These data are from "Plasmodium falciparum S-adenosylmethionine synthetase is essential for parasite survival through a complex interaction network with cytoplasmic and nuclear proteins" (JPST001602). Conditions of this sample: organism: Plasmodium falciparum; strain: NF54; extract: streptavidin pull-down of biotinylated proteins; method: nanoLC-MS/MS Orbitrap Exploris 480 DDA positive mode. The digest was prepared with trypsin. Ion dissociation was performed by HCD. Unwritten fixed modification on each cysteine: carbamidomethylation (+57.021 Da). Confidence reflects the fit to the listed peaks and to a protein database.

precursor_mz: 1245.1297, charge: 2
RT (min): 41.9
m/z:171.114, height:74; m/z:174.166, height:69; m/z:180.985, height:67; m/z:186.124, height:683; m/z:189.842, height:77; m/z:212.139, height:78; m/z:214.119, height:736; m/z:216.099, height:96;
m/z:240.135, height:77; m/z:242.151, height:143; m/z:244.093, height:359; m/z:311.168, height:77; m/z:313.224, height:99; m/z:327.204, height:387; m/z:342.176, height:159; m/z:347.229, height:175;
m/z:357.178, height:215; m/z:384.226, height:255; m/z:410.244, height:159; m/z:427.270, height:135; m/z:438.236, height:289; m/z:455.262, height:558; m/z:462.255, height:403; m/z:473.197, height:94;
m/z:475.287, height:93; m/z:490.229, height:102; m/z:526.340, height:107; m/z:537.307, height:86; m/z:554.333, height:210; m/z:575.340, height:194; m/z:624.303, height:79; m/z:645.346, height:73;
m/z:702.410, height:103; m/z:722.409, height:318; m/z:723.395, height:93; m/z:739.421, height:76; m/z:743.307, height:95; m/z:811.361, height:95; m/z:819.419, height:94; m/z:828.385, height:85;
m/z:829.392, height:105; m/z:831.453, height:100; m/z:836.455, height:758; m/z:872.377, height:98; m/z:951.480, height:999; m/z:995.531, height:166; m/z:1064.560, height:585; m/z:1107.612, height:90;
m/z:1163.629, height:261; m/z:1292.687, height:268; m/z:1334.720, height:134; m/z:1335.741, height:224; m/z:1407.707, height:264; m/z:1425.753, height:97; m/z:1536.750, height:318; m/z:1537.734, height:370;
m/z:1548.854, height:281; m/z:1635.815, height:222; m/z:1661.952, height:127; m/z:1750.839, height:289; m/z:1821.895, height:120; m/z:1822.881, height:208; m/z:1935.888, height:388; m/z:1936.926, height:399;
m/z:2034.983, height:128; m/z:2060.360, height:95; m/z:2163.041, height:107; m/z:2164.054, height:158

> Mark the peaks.
* 347.229 = y(3)
* 462.255 = y(4)
* 575.340 = y(5)
* 722.409 = y(6)
* 836.455 = y(7)
* 951.480 = y(8)
* 1064.560 = y(9)
* 1163.629 = y(10)
* 1292.687 = y(11)
* 1407.707 = y(12)
* 1536.750 = y(13)
* 1635.815 = y(14)
* 1750.839 = y(15)
* 1821.895 = y(16)
* 2034.983 = y(18)
* 2163.041 = y(20)
* 214.119 = b(2)
* 327.204 = b(3)
* 384.226 = b(4)
* 455.262 = b(5)
* 554.333 = b(6)
* 739.421 = b(8)
* 819.419 = y(7)-NH3
* 438.236 = b(5)-NH3
* 537.307 = b(6)-NH3
* 186.124 = a(2)
* 427.270 = a(5)
* 171.114 = int LG
* 242.151 = int LGA
* 342.176 = int GAVN
* 490.229 = int LN[+0.9840]NF
* 2164.054 = y(20) isotope

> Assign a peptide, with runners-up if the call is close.
NVLGAVNADVEDEVLN[+0.9840]NFIDSLK (confidence 98%)

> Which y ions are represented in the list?
y3, y4, y5, y6, y7, y8, y9, y10, y11, y12, y13, y14, y15, y16, y18 and y20.